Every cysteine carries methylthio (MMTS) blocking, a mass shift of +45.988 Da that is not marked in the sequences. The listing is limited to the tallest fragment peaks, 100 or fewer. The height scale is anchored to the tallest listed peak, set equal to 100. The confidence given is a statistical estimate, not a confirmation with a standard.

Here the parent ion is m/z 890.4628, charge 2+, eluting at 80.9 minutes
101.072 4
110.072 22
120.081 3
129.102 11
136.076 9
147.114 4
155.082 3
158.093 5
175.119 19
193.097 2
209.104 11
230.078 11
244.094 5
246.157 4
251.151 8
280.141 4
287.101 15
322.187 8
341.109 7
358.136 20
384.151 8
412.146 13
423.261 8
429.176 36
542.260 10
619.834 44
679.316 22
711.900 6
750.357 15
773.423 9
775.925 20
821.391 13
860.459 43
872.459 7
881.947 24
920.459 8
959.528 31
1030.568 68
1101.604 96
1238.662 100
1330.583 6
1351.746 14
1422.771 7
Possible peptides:
#1 NDGAAIHAAVSTIAQNAR - almost certain, 99%
Elemental formula: C73H122N26O26
Mass error: +4.9 ppm
Cleavages seen: 12 of 17
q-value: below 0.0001
Species: Gallus gallus
Fragment assignments: immonium Q = 101.072 | immonium H = 110.072 | y1-NH3 = 158.093 | y1 = 175.119 | HA internal = 209.104 | b2 = 230.078 | DGA internal = 244.094 | y2 = 246.157 | IH internal = 251.151 | HAA internal = 280.141 | b3 = 287.101 | AIH internal = 322.187 | b4-NH3 = 341.109 | b4 = 358.136 | b5-NH3 = 412.146 | b5 = 429.176 | b6 = 542.260 | y12^2 = 619.834 | b7 = 679.316 | y14^2 = 711.900 | b8 = 750.357 | y7 = 773.423 | y16^2 = 775.925 | b9 = 821.391 | y8 = 860.459 | p-NH3^2 = 881.947 | b10 = 920.459 | y9 = 959.528 | y10 = 1030.568 | y11 = 1101.604 | y12 = 1238.662 | y13 = 1351.746 | y14 = 1422.771

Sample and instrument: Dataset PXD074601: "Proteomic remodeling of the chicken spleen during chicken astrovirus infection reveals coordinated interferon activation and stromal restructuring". Species of origin: Gallus gallus. The sample: strain: specific-pathogen-free White Leghorn; material: spleen; time: 4 days post-infection. The peptides result from digestion with trypsin. Mass spectrometer used: Q Exactive.